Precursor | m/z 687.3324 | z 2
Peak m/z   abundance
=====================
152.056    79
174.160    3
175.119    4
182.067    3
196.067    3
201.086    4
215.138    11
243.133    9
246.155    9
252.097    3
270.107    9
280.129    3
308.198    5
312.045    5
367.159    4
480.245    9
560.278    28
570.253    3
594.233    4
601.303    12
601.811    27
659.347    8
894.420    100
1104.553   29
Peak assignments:
894.42: y8
1104.55: y10
601.30: y11++
270.11: b3
480.25: b5
308.20: int PPL
367.16: b4
201.09: int AE
252.10: b3-H2O
Candidate sequences:
#1 DGPPLPETAEGYK, probability 0.90
Molecular formula: C61H92N14O22 | Calculated monoisotopic mass: 1372.6511 Da | Bonds covered: 4 of 12 | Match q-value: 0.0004 | Precursor neutral mass: 1372.650 Da | Residues whose order the peaks leave open: D1-G2, P6-K13

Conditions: The specimen is from Caenorhabditis elegans. The sample: material: whole worm lysate, RNA bait pulldown; time: gravid adult; medium: NGM plates with E. coli HB101. Digestion enzyme: trypsin. What were the spectra measured on? Q Exactive. Fragments with a clear isotope pattern were recalculated as singly charged ions.